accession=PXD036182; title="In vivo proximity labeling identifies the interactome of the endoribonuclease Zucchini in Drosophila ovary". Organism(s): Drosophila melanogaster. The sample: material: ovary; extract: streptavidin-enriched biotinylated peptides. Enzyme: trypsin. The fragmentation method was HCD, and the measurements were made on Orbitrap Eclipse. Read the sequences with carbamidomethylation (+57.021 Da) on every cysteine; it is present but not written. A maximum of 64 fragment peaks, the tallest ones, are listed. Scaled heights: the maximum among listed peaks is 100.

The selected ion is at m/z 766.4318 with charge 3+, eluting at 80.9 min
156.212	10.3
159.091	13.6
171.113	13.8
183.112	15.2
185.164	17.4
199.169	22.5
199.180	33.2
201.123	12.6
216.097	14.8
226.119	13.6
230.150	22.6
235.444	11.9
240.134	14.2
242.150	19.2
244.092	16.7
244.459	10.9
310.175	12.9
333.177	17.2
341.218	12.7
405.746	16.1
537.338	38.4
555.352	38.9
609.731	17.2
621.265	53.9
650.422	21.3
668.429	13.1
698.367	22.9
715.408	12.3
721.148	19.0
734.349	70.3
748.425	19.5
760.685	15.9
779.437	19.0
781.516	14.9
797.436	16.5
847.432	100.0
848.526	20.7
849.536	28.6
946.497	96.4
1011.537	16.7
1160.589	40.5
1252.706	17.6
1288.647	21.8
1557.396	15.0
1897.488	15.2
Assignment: LLQTVILDLQDVVLICQGEK (0.99)
Mods: only the fixed ones
Formula: C102H177N25O32S
Backbone bonds with an ion: 11 of 19
Organism: Drosophila melanogaster
Order not fixed by the main ion series: L1-V5, D8-L9, C16-Q17, G18-K20
Peak annotations: 183.112: TV-H2O internal, 199.180: a2, 201.123: TV internal, 216.097: QD-CO internal, 242.150: LQ internal, 244.092: QD internal, 333.177: y3, 537.338: b5-H2O, 555.352: b5, 621.265: y5, 650.422: b6-H2O, 668.429: b6, 734.349: y6, 781.516: b7, 847.432: y7, 946.497: y8, 1160.589: y10, 1252.706: b11, 1288.647: y11